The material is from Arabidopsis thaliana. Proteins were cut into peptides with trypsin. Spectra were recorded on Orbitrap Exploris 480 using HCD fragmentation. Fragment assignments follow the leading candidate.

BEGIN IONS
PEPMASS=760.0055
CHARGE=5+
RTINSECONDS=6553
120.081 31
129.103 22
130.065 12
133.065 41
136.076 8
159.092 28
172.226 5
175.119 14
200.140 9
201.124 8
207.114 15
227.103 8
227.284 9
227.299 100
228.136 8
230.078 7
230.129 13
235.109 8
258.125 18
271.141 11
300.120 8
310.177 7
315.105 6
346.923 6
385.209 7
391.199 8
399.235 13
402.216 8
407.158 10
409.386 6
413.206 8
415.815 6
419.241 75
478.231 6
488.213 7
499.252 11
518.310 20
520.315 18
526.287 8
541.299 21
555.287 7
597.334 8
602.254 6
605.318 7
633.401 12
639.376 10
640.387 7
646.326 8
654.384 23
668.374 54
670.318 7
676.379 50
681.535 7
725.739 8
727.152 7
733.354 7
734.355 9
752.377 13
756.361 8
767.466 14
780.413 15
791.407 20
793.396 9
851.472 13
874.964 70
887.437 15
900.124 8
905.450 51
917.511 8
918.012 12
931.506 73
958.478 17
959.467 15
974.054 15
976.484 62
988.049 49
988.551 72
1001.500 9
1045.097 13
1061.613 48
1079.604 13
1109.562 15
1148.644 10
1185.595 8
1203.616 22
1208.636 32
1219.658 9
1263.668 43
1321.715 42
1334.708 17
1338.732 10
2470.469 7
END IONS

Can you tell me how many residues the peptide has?
35 residues long.

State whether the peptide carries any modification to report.
No modifications to list.

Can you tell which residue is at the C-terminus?
Arginine, R.

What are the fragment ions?
175.119 (y1), 419.241 (y3), 518.310 (y4), 676.379 (y6), 791.407 (y7), 905.450 (y8), 976.484 (y9), 1203.616 (y11), 399.235 (b3), 597.334 (b5), 668.374 (b6), 1109.562 (b10), 555.287 (b10^2+), 1208.636 (b11), 1321.715 (b12), 874.964 (b16^2+), 931.506 (b17^2+), 988.049 (b18^2+), 725.739 (b20^3+), 402.216 (y3-NH3), 887.437 (y8-H2O), 958.478 (y9-H2O), 959.467 (y9-NH3), 1185.595 (y11-H2O), 200.140 (QV-CO internal), 201.124 (LS internal), 207.114 (SF-CO internal), 227.103 (EP internal), 228.136 (QV internal), 230.078 (ND internal), 235.109 (SF internal), 271.141 (GVN internal), 300.120 (PSD internal), 407.158 (SFDG internal), 413.206 (PSDI internal), 526.287 (PSDII internal), 639.376 (PSDIIL internal), 120.081 (imm(F)), 988.551 (b18^2+ isotope)

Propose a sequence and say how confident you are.
RIEPTAPESQVLKPSDIILSFDGVNIANDGTVPFR
Probability: 99%
Also possible: nothing close

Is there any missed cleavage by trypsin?
1 in total, after R1.